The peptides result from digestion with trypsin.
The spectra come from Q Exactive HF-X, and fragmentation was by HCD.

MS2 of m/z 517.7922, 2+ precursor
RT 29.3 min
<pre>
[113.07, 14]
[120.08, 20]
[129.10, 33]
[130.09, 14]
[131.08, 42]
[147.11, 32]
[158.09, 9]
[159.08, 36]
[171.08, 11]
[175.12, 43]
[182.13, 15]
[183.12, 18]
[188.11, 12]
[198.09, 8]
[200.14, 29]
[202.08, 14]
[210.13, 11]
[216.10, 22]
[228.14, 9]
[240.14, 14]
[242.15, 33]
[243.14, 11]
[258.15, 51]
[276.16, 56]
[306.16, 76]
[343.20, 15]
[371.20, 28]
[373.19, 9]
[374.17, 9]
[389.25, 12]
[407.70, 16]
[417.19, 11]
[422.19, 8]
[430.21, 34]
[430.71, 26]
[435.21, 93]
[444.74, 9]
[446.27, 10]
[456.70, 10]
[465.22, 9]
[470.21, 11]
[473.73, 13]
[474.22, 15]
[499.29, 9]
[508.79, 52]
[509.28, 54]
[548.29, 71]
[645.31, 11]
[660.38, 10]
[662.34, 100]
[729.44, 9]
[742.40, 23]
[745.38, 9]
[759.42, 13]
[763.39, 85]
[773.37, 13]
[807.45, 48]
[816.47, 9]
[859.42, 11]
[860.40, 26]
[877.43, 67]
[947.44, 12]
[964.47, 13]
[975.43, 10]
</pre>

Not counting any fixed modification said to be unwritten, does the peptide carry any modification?
Modifications to report: none.

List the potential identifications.
QVFIRDEK (secure)

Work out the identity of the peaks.
276.16 (y2), 509.28 (p-NH3 2+), 508.79 (p-H2O 2+), 258.15 (y2-H2O), 807.45 (y6), 129.10 (y1-H2O), 147.11 (y1), 200.14 (a2), 742.40 (b6-NH3), 120.08 (immonium F), 130.09 (y1-NH3), 759.42 (b6), 210.13 (b2-H2O), 660.38 (y5), 444.74 (b7 2+), 228.14 (b2)
Probably mixed in: ASNTNIEMR (2+, m/z 518.25): 159.08 (b2), 175.12 (y1), 306.16 (y2), 374.17 (b4), 435.21 (y3), 548.29 (y4), 662.34 (y5), 763.39 (y6), 877.43 (y7), 964.47 (y8)